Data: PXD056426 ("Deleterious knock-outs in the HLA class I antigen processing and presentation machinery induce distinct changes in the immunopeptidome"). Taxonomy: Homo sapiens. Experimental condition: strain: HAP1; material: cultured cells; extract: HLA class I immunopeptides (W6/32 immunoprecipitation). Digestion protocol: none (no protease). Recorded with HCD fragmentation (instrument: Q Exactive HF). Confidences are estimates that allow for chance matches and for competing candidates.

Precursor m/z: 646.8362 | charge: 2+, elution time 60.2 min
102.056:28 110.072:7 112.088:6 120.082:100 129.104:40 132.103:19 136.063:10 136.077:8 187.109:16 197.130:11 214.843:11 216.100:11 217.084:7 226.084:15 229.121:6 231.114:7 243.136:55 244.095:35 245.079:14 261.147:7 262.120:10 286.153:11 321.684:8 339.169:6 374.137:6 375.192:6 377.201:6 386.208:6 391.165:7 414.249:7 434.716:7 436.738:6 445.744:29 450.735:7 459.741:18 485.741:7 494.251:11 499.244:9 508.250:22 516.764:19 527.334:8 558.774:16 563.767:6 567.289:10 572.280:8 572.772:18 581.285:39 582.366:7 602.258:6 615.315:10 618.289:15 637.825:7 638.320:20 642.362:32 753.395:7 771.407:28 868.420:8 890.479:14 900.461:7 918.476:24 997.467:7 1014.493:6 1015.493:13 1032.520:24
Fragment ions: y1 132.103, y2 261.147, y3 375.192, b2 286.153, b3 414.249, b4 527.334, b5 642.362, b5²⁺ 321.684, b6 771.407, b6²⁺ 386.208, b7 918.476, b7²⁺ 459.741, b8 1032.520, b8²⁺ 516.764, b9²⁺ 581.285, y2-H2O 243.136, b6-H2O 753.395, b6-H2O²⁺ 377.201, b7-H2O 900.461, b7-H2O²⁺ 450.735, b8-NH3 1015.493, b8-NH3²⁺ 508.250, b9-H2O²⁺ 572.280, b9-NH3²⁺ 572.772, a7 890.479, prec-H2O²⁺ 637.825, prec-NH3²⁺ 638.320, int(NE-CO) 216.100, int(DE-CO) 217.084, int(NE-H2O) 226.084, int(LD) 229.121, int(NE) 244.095, int(DE) 245.079, int(FN) 262.120, int(EFN) 391.165, Imm-E 102.056, Imm-R-NH3 112.088, Imm-F 120.082
Top hit: REKLDEFNEL
Estimated confidence: very strong, 99%
PTMs: none
Calculated monoisotopic mass: 1291.6408 Da
Share of listed intensity explained: 71%
Bond coverage: 8 of 9
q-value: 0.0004
Organism: Homo sapiens
Neutral mass: 1291.658 Da